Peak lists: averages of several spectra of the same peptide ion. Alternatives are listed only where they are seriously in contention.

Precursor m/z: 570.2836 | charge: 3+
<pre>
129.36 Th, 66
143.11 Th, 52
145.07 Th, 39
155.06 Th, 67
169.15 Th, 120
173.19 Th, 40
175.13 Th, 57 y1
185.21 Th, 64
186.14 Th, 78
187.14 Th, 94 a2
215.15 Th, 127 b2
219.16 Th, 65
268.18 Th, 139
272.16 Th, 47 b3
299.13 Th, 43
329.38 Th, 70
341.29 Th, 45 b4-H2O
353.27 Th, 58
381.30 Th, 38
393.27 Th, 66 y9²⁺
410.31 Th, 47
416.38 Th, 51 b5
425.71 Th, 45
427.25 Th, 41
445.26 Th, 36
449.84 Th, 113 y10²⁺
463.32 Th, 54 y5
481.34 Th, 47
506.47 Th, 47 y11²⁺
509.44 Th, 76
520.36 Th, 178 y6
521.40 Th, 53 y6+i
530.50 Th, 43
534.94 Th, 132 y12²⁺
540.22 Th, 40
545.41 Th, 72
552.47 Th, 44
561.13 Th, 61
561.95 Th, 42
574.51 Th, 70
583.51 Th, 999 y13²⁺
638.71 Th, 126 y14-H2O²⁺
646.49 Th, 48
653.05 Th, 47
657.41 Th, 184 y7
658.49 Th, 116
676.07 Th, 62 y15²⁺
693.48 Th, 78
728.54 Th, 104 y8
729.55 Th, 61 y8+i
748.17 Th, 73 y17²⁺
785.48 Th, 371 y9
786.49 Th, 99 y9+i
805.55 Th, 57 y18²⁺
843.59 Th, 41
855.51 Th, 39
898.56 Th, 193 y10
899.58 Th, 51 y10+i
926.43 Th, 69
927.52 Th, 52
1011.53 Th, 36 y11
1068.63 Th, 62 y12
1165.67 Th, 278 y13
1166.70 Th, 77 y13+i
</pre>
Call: VDGSGQPGLLGAHGSGSGR
Certainty: 99%
Alternatives: none
PTMs: none | Elemental formula: C69H113N25O26 | Intensity explained: 65% | Backbone bonds with an ion: 15 of 18

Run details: Organism(s): Zea mays. Peptides were fragmented with HCD. Fragment tolerance: 0.5 m/z.